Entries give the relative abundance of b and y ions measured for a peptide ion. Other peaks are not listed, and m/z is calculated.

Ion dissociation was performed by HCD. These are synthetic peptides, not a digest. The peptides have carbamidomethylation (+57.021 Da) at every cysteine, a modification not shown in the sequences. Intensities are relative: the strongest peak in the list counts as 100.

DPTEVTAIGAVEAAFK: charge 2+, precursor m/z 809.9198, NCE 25
<pre>
[147.113:4] y_1
[213.087:8] b_2
[294.181:7] y_2
[314.135:12] b_3
[365.218:6] y_3
[436.255:8] y_4
[443.177:50] b_4
[542.246:59] b_5
[565.298:8] y_5
[643.293:24] b_6
[664.366:9] y_6
[703.880:1] y_14^2
[714.330:28] b_7
[735.404:14] y_7
[752.406:4] y_15^2
[792.425:100] y_8
[827.415:34] b_8
[884.436:5] b_9
[905.509:52] y_9
[955.473:4] b_10
[976.546:40] y_10
[1054.542:2] b_11
[1077.594:91] y_11
[1176.662:40] y_12
[1183.584:1] b_12
[1254.621:1] b_13
[1305.705:12] y_13
[1325.658:2] b_14
[1406.753:6] y_14
</pre>

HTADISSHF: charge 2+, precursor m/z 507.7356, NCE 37
<pre>
[166.086:15] y_1
[239.114:81] b_2
[303.145:100] y_2
[390.177:29] y_3
[425.178:32] b_4
[477.209:34] y_4
[538.262:26] b_5
[590.293:26] y_5
[625.294:11] b_6
[705.320:11] y_6
[712.326:29] b_7
[776.357:18] y_7
[877.405:21] y_8
</pre>

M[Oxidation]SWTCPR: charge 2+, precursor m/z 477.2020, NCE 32
<pre>
[175.119:16] y_1
[235.075:20] b_2
[272.172:29] y_2
[360.168:2] y_5^2
[421.154:10] b_3
[432.202:31] y_3
[533.250:100] y_4
[719.329:65] y_5
[806.361:36] y_6
</pre>

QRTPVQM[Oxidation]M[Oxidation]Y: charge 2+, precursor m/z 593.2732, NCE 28
<pre>
[182.081:11] y_1
[285.167:28] b_2
[329.117:56] y_2
[355.701:16] b_6^2
[386.215:33] b_3
[429.219:86] b_7^2
[476.152:61] y_3
[483.267:1] b_4
[502.736:42] b_8^2
[582.336:100] b_5
[604.211:27] y_4
[703.279:2] y_5
[710.394:91] b_6
[800.332:22] y_6
[857.430:53] b_7
[901.379:17] y_7
[1004.465:8] b_8
[1057.480:2] y_8
</pre>

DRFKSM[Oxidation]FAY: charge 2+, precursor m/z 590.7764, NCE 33
<pre>
[182.081:100] y_1
[253.118:46] y_2
[272.135:25] b_2
[391.187:25] b_6^2
[464.721:35] b_7^2
[500.239:54] b_8^2
[533.263:17] y_8^2
[547.299:62] b_4
[634.331:21] b_5
[781.366:35] b_6
[928.435:8] b_7
[999.472:12] b_8
</pre>

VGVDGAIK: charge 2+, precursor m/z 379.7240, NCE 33
<pre>
[147.113:36] y_1
[157.097:20] b_2
[260.197:37] y_2
[331.234:7] y_3
[388.255:39] y_4
[503.282:38] y_5
[602.351:19] y_6
[659.372:100] y_7
</pre>

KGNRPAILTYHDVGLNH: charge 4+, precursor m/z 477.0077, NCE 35
<pre>
[156.077:100] y_1
[270.120:14] y_2
[369.224:4] b_7^2
[396.193:8] y_7^2
[440.225:13] y_4
[456.246:12] b_12^3
[476.290:9] b_9^2
[539.294:11] y_5
[557.822:5] b_10^2
[592.976:17] y_16^3
[654.321:14] y_6
[791.379:5] y_7
[951.573:3] b_9
</pre>